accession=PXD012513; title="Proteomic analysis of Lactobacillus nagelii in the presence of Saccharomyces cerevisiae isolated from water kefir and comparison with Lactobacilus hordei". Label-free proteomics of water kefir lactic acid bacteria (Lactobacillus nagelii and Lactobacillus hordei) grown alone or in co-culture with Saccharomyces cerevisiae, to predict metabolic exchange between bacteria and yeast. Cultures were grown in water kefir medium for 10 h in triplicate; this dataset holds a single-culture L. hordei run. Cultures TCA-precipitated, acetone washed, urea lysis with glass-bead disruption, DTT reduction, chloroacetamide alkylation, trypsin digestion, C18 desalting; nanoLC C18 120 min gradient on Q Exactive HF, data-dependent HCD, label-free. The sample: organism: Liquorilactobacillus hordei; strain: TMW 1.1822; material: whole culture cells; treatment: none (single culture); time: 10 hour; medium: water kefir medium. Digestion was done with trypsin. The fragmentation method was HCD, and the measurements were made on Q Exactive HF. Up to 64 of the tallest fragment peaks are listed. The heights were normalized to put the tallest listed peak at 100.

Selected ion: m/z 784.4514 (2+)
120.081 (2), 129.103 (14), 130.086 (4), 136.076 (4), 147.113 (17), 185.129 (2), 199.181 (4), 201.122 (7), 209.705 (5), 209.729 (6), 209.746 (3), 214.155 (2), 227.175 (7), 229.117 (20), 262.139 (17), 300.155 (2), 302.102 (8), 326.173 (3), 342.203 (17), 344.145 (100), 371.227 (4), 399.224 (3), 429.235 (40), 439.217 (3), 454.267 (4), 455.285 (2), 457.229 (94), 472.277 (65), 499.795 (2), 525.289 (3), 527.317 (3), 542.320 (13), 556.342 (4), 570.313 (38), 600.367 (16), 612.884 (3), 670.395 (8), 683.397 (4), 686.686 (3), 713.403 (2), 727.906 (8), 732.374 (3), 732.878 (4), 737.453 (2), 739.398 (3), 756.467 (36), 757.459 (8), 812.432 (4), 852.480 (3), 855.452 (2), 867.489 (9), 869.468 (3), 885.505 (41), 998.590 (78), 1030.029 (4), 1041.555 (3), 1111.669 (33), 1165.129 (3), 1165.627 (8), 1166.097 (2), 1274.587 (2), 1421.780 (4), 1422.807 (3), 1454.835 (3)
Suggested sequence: IDDLIIEGVKPLDK (confidence 99%)
PTMs: none | Formula: C71H122N16O23 | Calculated monoisotopic mass: 1566.8869 Da | Cleavages seen: 12 of 13 | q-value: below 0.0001 | Protein: Fructosamine deglycase (BSQ50_11620, A0A3Q8D1D1) | Location: 160-173 | Protein's organism: Liquorilactobacillus nagelii | Observed mass: 1566.888 Da | Order not shown by the fragments: P11-L12
Marked peaks: 129.103 is y1-H2O, 130.086 is y1-NH3, 147.113 is y1, 199.181 is int(LI-CO), 201.122 is a2, 227.175 is int(LI), 229.117 is b2, 262.139 is y2, 300.155 is int(IEG), 326.173 is int(PLD), 342.203 is int(DLI), 344.145 is b3, 399.224 is int(IEGV), 429.235 is a4, 439.217 is b4-H2O, 454.267 is y4-H2O, 455.285 is int(DLII), 457.229 is b4, 472.277 is y4, 499.795 is y9++, 542.320 is a5, 556.342 is y10++, 570.313 is b5, 600.367 is y5, 612.884 is y11++, 670.395 is y12++, 683.397 is b6, 727.906 is y13++, 756.467 is y7, 812.432 is b7, 867.489 is y8-H2O, 869.468 is b8, 885.505 is y8, 998.590 is y9, 1111.669 is y10, 1421.780 is b13, 1454.835 is y13